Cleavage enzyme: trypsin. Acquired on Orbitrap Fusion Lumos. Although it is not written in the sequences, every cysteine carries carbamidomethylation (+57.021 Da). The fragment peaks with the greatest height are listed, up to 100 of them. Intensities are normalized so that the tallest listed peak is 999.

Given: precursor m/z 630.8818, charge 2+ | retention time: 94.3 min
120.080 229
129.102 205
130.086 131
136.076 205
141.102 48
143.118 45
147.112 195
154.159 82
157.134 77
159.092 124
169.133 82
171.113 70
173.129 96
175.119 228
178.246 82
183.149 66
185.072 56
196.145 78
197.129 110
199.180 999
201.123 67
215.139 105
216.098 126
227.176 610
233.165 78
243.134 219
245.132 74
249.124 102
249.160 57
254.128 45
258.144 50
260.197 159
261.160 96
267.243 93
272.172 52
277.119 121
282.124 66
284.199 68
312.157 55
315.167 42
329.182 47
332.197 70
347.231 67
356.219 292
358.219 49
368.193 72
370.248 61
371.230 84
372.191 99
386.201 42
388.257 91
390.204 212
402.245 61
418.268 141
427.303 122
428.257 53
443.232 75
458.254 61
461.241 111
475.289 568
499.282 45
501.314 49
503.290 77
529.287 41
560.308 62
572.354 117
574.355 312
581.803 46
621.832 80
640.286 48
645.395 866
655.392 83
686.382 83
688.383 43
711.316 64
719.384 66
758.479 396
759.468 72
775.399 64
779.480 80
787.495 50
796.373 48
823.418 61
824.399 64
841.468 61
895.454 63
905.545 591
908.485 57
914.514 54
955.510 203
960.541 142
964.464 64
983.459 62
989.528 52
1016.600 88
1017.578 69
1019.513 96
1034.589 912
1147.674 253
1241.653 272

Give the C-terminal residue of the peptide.
It is lysine (K).

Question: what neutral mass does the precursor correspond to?
M = (m/z − 1.00728) × 2 = 1259.749 Da.

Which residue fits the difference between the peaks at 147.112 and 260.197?
Measured gap 113.085 versus residue mass 113.084: a match to leucine or isoleucine (L/I).

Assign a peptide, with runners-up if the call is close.
1. ILEFIAVSQLK, 99%

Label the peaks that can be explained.
y1 = 147.112, y2 = 260.197, y3 = 388.257, y4 = 475.289, y5 = 574.355, y6 = 645.395, y7 = 758.479, y8 = 905.545, y9 = 1034.589, y10 = 1147.674, b2 = 227.176, b3 = 356.219, b4 = 503.290, y1-H2O = 129.102, y1-NH3 = 130.086, y3-H2O = 370.248, y3-NH3 = 371.230, a2 = 199.180, AV-CO internal = 143.118, AV internal = 171.113, LE-CO internal = 215.139, SQ internal = 216.098, FI-CO internal = 233.165, LE internal = 243.134, EF-CO internal = 249.124, AVS internal = 258.144, FI internal = 261.160, EF internal = 277.119, IAV internal = 284.199, VSQ internal = 315.167, SQL internal = 329.182, FIA internal = 332.197, LEF-H2O internal = 372.191, LEF internal = 390.204, EFIA internal = 461.241, F immonium = 120.080